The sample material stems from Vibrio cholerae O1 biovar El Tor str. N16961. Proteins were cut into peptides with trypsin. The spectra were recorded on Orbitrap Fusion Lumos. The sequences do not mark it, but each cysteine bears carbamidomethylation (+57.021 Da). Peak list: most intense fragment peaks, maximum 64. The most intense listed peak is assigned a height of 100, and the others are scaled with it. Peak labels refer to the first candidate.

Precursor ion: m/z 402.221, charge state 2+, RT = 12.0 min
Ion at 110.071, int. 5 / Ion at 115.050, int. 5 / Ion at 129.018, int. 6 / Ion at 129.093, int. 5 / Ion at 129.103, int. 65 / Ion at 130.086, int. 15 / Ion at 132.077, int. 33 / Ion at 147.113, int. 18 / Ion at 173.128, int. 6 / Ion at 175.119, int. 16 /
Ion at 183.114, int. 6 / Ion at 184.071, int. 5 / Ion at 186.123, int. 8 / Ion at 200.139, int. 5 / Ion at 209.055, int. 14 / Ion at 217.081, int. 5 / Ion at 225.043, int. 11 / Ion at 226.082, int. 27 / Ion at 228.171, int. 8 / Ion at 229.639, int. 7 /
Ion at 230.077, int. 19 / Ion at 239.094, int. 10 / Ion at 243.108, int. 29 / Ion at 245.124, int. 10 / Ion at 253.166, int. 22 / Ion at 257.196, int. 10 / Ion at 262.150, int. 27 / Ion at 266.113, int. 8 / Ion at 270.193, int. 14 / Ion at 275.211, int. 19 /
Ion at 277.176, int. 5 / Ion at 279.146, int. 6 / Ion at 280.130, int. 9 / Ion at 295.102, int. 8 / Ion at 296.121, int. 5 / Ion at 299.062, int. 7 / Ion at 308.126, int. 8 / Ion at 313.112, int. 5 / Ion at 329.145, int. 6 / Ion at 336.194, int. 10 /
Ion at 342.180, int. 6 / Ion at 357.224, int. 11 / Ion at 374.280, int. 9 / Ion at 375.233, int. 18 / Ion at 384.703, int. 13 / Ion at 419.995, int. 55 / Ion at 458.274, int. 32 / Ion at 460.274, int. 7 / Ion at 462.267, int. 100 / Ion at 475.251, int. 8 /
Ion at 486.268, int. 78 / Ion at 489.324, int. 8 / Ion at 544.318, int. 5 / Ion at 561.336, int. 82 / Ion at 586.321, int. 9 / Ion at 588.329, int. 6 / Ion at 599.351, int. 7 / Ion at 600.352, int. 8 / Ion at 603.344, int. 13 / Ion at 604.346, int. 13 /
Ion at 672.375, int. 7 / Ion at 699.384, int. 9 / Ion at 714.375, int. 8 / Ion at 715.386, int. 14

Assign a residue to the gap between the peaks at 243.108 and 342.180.
The gap is 99.072, which matches valine (V), residue mass 99.068.

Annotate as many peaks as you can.
m/z 175.119: y1
m/z 262.150: y2
m/z 375.233: y3
m/z 462.267: y4
m/z 561.336: y5
m/z 243.108: b2
m/z 342.180: b3
m/z 245.124: y2-NH3
m/z 357.224: y3-H2O
m/z 544.318: y5-NH3
m/z 672.375: y6-NH3
m/z 336.194: y6-H2O(2+)
m/z 226.082: b2-NH3

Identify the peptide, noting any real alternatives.
NQVSISR
Posterior probability: 99%
Competing matches: none found
Probable co-eluting peptide: LRSEIDNVKK, charge 3, m/z 401.23; its peaks: y1 147.113, b2 270.193, b4 486.268, b5 599.351, y5 603.344, b6 714.375